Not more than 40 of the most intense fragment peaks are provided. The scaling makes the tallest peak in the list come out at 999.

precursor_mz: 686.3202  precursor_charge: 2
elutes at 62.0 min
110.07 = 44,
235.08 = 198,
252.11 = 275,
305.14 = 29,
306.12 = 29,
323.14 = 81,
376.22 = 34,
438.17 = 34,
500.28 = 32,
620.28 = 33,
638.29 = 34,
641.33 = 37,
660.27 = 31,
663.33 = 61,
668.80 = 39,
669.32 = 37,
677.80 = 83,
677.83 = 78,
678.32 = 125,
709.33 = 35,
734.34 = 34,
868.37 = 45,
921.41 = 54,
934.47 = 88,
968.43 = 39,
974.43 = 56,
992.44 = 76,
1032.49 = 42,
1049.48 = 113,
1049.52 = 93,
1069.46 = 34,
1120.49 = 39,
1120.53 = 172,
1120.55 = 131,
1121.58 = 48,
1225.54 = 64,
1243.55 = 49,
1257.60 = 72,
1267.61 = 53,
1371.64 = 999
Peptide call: no reliable match

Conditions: The sample: organism: Helicobacter pylori. Peptides were produced with trypsin as the protease.